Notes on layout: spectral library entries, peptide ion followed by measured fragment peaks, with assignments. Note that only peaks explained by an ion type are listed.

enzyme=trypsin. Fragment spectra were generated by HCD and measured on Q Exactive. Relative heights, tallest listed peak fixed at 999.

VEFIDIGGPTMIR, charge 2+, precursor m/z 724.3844
120.081 ... 495 = imm F
155.081 ... 37 = internal GP
158.093 ... 27 = y1-NH3
175.120 ... 183 = y1
201.124 ... 466 = a2
229.119 ... 999 = b2
233.165 ... 293 = internal FI-CO
249.124 ... 52 = internal EF-CO
259.110 ... 24 = internal EF-H2O
261.160 ... 115 = internal FI
271.178 ... 19 = y2-NH3
277.120 ... 47 = internal EF
286.140 ... 24 = internal DIG
288.203 ... 40 = y2
342.204 ... 53 = internal IDI
376.186 ... 477 = b3
419.247 ... 28 = y3
461.278 ... 43 = a4
489.271 ... 27 = b4
505.232 ... 50 = internal EFID
600.313 ... 30 = y5-NH3
604.303 ... 60 = b5
617.348 ... 81 = y5
657.342 ... 33 = y6-NH3
674.366 ... 208 = y6
731.388 ... 808 = y7
844.471 ... 360 = y8
942.476 ... 27 = y9-NH3
959.499 ... 673 = y9
1072.585 ... 200 = y10
1219.648 ... 180 = y11
P(correct): 99%

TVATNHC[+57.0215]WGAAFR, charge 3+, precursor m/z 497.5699
120.081 ... 278 = imm F
129.066 ... 20 = internal GA
143.118 ... 130 = internal VA-CO
145.097 ... 27 = internal AT-CO
155.081 ... 45 = internal AT-H2O
158.092 ... 59 = y1-NH3
159.092 ... 27 = imm W
171.113 ... 53 = internal VA
173.094 ... 23 = internal AT
173.129 ... 999 = a2
175.119 ... 226 = y1
183.113 ... 27 = b2-H2O
201.124 ... 267 = b2
216.099 ... 22 = internal TN
224.114 ... 34 = internal NH-CO
252.110 ... 58 = internal NH
254.150 ... 18 = b3-H2O
272.160 ... 126 = b3
298.096 ... 52 = internal HC[+57.0215]
305.162 ... 20 = y2-NH3
322.187 ... 30 = y2
335.145 ... 20 = internal TNH-H2O
353.156 ... 30 = internal TNH
376.201 ... 24 = y3-NH3
393.225 ... 58 = y3
404.139 ... 23 = internal C[+57.0215]WG
424.195 ... 51 = internal ATNH
464.263 ... 40 = y4
502.730 ... 75 = y8^2
504.257 ... 18 = y5-NH3
521.283 ... 204 = y5
559.753 ... 26 = y9^2
645.793 ... 62 = y11^2
695.319 ... 21 = y12^2
707.364 ... 246 = y6
867.392 ... 286 = y7
1004.456 ... 60 = y8
1118.501 ... 39 = y9
P(correct): 99%

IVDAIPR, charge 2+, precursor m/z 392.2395
157.109 ... 33 = y1-H2O
157.133 ... 27 = internal AI-CO
158.092 ... 67 = y1-NH3
159.077 ... 20 = internal DA-CO
175.119 ... 263 = y1
185.129 ... 21 = internal AI
185.165 ... 625 = a2
187.071 ... 41 = internal DA
213.160 ... 71 = b2
215.103 ... 29 = internal VD
254.161 ... 27 = y2-H2O
255.145 ... 480 = y2-NH3
272.172 ... 219 = y2
286.141 ... 36 = internal VDA
300.156 ... 22 = internal DAI
328.186 ... 20 = b3
385.258 ... 54 = y3
456.293 ... 625 = y4
554.296 ... 19 = y5-NH3
571.320 ... 999 = y5
670.389 ... 273 = y6
P(correct): 99%